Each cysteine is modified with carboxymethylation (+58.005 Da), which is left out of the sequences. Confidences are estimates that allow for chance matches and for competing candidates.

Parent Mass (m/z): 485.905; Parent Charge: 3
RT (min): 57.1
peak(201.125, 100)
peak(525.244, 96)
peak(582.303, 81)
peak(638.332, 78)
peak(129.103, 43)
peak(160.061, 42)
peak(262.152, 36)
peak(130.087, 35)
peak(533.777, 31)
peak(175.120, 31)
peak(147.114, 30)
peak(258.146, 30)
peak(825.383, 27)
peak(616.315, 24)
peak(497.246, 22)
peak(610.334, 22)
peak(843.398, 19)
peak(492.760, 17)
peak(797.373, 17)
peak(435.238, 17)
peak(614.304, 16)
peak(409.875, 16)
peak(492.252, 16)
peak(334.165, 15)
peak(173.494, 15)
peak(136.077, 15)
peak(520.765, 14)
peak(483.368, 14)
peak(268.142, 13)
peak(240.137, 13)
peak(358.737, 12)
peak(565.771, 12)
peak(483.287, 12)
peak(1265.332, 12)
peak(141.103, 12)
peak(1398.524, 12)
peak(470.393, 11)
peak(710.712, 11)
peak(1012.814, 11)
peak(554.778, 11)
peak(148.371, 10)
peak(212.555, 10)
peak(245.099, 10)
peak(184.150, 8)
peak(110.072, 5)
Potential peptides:
1) DLPM(ox)NPRPQESR [0.99]
Modifications: oxidation on M4
Elemental formula: C59H98N20O21S
Theoretical neutral mass: 1454.6936 Da
Bonds covered: 7 of 11
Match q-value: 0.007
Observed mass: 1454.693 Da
Residues whose order the peaks leave open: D1-L2, P6-R7, P8-E10
Explained peaks:
201.125: a2
582.303: y10-64^2+
262.152: y2
533.777: y9-64^2+
175.120: y1
616.315: y5
435.238: y7^2+
614.304: y10^2+
492.252: y8^2+
565.771: y9^2+

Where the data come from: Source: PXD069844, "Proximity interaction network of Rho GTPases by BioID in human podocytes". Derived from Homo sapiens. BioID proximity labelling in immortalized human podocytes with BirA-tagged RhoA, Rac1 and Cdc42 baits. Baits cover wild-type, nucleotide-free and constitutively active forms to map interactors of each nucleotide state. Doxycycline-induced BirA-Rho GTPase, 50 uM biotin 16 h, RIPA lysis, streptavidin pulldown, gel stacking band, trypsin digestion, nanoLC 3 h gradient, Orbitrap Fusion HCD, Mascot search. Recorded for this sample: material: immortalized podocytes, streptavidin pulldown; treatment: BioID bait Cdc42; genotype: nucleotide-free mutant. The peptides result from digestion with trypsin. Acquisition instrument: Orbitrap Fusion.